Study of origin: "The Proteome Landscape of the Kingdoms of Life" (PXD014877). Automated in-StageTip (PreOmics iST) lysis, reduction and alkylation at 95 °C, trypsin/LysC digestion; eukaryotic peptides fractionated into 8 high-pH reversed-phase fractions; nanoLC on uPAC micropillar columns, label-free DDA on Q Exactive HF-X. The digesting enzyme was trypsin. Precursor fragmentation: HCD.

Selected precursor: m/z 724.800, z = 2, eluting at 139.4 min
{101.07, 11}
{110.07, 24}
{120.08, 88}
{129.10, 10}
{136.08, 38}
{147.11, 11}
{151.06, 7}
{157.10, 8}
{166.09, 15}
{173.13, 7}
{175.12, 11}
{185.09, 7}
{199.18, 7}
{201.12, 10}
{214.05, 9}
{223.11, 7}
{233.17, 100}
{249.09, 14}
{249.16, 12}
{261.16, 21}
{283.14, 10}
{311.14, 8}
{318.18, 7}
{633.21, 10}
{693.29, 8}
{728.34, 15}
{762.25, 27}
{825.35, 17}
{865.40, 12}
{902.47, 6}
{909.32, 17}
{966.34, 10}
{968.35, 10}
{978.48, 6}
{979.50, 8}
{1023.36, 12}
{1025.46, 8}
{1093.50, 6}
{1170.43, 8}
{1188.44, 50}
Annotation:
y1+	166.09
y2+	223.11
y6+	693.29
y8+	968.35
y10+	1188.44
b2+	261.16
b3+	318.18
y10-H2O+	1170.43
a2+	233.17
imm(H)	110.07
imm(F)	120.08
imm(Y)	136.08
Top candidate: FIGYC[Carbamidomethyl]DHEFGGF
Est. probability: 99%
Modified residues: carbamidomethylation on C5 | Elemental formula: C68H85N15O19S | Calculated mass: 1447.5867 Da | Explained intensity: 56% | Measured neutral mass: 1447.585 Da | Termini: one end was not made by the enzyme | Stretches of unproven order: F1-I2, C5-D6, H7-G10